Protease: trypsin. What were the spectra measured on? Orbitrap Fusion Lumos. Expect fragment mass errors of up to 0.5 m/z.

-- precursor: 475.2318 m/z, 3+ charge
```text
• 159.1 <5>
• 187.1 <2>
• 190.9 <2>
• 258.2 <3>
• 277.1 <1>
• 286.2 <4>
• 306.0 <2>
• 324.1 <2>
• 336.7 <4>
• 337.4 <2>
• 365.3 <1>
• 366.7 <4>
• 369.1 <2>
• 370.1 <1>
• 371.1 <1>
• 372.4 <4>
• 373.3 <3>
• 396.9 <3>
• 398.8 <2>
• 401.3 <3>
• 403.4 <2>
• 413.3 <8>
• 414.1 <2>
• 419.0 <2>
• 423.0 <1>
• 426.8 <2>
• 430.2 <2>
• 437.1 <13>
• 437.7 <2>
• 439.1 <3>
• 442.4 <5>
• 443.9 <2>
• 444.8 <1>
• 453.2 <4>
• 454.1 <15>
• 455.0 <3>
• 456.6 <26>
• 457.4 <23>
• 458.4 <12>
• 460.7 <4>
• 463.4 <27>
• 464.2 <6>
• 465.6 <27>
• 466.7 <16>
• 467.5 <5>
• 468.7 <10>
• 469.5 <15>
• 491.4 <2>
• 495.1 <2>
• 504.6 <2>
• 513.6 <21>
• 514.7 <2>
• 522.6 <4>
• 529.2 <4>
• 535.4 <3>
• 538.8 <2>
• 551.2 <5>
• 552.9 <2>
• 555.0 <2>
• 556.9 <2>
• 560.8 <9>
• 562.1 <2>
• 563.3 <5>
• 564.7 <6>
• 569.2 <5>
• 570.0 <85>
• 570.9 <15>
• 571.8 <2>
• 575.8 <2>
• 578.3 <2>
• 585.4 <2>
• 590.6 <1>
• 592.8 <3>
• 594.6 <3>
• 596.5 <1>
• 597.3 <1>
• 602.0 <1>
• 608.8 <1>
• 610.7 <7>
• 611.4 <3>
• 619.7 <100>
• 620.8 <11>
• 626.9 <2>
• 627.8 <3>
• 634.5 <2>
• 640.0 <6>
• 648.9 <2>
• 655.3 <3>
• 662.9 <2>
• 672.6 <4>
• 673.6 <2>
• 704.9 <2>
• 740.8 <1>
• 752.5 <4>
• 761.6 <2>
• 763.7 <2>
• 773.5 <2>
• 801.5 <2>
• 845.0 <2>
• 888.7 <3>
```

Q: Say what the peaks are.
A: 401.3: y7^2+ | 513.6: y9^2+ | 570.0: y10^2+ | 619.7: y11^2+ | 437.1: y12^3+ | 187.1: b2 | 286.2: b3 | 535.4: b10^2+ | 560.8: y10-18^2+ | 159.1: a2 | 258.2: a3 | 469.5: precursor-18^3+

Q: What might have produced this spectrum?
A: DAVLHSESETAHK
Conf.: 99%

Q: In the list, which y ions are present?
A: y7, y9, y10, y11 and y12.

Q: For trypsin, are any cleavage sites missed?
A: Missed cleavages: none.